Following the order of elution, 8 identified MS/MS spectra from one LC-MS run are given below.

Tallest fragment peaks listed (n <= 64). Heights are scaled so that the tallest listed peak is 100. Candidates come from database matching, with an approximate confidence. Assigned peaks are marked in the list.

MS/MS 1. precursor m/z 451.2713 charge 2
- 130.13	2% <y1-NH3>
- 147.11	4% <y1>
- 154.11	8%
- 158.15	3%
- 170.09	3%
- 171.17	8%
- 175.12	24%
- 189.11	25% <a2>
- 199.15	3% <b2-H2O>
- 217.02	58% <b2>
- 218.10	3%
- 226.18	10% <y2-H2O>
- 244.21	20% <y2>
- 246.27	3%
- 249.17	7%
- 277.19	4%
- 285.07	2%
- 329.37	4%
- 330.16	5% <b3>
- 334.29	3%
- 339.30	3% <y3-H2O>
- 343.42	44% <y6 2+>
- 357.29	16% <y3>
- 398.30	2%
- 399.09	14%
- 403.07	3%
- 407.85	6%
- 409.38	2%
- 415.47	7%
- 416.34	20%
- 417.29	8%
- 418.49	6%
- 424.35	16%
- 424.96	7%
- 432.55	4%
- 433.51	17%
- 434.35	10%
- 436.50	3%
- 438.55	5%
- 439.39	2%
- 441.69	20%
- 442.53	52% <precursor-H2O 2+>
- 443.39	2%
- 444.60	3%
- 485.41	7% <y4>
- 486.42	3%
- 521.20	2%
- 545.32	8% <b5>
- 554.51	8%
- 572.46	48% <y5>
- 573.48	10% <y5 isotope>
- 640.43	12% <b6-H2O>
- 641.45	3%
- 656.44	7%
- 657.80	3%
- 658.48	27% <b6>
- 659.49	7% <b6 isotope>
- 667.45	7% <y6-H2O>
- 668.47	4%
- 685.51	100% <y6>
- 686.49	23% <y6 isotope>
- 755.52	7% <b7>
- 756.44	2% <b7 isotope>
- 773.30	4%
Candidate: SELSKLPK
Estimated confidence: 99%

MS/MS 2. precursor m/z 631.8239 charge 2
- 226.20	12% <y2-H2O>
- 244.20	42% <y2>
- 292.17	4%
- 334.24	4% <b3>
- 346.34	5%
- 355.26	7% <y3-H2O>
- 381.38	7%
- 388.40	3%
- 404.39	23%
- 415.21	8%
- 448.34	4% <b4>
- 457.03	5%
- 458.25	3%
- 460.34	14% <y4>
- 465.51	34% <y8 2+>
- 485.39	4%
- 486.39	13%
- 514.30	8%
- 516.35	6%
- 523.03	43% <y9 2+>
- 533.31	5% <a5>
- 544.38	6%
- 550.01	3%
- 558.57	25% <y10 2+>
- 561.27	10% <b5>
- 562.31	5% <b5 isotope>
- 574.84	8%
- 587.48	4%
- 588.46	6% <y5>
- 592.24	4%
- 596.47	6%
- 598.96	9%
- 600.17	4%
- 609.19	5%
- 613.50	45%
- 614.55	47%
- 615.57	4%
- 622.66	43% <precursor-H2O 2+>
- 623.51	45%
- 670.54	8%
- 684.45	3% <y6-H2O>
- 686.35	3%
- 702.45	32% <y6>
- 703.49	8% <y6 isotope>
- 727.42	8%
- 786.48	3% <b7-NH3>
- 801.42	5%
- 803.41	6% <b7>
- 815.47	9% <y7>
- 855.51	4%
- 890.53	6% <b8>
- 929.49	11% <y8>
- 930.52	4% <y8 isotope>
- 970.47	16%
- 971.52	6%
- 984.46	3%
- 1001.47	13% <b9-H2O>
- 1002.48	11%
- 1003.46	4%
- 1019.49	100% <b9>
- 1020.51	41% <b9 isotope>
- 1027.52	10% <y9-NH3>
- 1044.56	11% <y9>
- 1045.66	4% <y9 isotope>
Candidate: FADNINKSEPK
Estimated confidence: 99%

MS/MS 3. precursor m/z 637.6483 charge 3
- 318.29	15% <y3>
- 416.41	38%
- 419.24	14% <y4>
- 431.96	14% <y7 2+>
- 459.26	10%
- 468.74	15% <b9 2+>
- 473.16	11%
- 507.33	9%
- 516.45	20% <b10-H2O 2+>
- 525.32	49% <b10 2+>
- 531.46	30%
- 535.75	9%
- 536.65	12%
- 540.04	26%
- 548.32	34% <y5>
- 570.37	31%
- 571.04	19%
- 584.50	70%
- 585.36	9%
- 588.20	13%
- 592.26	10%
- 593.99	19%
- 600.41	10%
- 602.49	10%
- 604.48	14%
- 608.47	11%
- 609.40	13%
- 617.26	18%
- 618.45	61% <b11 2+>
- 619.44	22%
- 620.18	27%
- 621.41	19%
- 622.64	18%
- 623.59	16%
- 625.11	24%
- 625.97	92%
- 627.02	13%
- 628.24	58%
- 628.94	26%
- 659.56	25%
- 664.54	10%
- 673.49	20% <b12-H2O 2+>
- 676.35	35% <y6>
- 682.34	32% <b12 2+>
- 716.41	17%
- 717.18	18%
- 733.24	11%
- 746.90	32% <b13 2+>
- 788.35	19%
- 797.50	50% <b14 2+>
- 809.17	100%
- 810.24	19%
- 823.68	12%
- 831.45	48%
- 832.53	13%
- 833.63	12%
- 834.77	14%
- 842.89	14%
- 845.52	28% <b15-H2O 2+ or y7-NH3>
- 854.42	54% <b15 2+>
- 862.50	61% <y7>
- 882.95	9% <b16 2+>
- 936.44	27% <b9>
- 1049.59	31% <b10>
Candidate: AHIETTGPEIWQETNGK
Estimated confidence: 99%

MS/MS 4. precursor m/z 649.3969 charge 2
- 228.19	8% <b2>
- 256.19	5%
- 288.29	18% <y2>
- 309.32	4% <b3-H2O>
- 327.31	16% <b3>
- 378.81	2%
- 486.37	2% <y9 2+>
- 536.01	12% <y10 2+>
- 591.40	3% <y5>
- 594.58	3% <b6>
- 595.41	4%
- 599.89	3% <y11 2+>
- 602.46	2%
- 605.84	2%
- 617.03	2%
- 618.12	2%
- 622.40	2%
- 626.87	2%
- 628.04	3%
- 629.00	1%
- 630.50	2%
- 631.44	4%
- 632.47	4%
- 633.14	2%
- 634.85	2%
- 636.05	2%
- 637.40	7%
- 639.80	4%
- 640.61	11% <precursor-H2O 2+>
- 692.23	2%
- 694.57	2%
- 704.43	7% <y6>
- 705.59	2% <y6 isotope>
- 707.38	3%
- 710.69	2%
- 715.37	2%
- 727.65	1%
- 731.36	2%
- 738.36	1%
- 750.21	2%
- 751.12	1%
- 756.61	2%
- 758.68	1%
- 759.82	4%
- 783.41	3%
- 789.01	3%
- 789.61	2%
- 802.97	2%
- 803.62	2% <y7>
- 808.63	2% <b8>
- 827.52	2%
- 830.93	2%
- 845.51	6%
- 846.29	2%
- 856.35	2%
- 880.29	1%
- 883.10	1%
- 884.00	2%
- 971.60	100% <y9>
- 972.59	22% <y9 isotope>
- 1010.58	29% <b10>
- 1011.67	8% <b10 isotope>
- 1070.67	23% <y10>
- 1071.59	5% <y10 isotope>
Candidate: VKVPAVLTSDLR
Estimated confidence: 99%

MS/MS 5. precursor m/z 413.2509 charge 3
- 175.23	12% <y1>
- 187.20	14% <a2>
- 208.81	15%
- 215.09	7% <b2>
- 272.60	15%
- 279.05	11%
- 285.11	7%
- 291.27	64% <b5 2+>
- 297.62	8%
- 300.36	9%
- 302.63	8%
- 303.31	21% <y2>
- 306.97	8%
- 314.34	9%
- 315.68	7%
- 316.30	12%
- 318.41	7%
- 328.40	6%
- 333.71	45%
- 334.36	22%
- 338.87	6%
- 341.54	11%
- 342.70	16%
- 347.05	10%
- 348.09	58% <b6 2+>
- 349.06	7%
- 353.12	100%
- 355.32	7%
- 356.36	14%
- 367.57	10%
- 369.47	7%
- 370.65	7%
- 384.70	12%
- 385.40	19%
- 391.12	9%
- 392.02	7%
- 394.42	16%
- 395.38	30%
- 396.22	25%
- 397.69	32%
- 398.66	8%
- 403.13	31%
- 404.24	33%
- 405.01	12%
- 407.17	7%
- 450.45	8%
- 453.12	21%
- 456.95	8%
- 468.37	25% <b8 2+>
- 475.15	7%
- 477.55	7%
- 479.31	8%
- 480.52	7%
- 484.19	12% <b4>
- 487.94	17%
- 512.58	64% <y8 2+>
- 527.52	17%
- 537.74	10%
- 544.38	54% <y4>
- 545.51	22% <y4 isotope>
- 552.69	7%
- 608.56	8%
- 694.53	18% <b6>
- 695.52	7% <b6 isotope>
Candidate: DVRLPIQLQR
Estimated confidence: 99%

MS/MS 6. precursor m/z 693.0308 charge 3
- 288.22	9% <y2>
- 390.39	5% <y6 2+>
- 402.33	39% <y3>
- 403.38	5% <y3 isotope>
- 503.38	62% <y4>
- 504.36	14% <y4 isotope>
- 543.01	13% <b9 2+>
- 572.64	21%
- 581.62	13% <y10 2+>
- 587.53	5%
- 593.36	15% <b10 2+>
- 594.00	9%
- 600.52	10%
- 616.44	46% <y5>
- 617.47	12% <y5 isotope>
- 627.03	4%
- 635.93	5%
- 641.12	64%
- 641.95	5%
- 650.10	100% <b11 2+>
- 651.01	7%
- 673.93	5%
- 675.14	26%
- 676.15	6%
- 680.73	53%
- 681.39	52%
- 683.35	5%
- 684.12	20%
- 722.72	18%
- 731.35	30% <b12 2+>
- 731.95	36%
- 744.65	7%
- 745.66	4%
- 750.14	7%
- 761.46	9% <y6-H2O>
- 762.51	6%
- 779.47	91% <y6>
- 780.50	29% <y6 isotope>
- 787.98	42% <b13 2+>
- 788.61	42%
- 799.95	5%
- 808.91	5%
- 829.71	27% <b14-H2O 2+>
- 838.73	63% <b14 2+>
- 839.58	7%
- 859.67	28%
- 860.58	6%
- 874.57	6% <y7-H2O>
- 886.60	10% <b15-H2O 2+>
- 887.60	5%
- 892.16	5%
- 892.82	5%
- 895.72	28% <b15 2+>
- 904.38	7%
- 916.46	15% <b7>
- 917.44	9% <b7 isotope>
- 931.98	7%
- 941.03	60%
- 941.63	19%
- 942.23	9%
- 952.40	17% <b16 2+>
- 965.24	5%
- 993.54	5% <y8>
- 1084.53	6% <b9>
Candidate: LFHYPEEPATLYLTNLR
Estimated confidence: 99%

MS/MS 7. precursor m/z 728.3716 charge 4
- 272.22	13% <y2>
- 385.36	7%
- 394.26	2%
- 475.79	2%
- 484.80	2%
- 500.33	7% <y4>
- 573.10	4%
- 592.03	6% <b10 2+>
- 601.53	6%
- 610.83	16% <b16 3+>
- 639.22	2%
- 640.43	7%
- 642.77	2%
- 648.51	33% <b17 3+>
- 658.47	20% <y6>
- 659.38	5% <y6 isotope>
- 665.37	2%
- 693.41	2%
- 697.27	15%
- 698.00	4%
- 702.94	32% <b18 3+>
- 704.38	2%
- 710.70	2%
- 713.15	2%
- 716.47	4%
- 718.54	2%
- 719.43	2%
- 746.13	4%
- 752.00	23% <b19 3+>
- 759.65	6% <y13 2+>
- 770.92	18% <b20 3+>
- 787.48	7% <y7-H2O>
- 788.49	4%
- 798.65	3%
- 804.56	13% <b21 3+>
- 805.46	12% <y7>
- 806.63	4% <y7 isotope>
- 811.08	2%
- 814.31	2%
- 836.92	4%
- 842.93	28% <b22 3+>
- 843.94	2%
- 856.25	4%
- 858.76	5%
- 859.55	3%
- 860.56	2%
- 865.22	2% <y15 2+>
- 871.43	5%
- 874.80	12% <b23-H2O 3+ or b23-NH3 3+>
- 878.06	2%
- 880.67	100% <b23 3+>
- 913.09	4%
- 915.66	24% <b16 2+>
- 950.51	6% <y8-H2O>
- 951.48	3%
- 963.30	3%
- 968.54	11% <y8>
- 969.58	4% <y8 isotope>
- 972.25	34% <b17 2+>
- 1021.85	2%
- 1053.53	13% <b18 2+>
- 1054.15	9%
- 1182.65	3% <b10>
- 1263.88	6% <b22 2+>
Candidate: FIHFSHLNADPNPPELIYFGTDLPR
Estimated confidence: 99%

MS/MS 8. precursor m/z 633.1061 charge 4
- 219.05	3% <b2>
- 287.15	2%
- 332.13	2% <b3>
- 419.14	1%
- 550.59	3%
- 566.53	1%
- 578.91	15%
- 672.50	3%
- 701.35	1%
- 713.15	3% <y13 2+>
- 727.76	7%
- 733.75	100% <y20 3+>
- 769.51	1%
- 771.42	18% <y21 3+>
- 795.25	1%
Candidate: FALPSPEHILGLPVGQHIYLTAR
Estimated confidence: 90%

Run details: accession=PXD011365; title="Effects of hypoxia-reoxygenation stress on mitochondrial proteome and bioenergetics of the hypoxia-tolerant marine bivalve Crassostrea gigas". organism=Magallana gigas. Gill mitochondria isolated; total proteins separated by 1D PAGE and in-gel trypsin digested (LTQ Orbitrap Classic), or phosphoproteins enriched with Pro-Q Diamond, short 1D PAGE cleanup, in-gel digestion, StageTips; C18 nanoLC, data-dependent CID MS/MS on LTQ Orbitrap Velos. Conditions of this sample: material: gill mitochondria. Proteolytic enzyme: trypsin. MS/MS fragmentation: CID. Fragment tolerance: 0.5 m/z.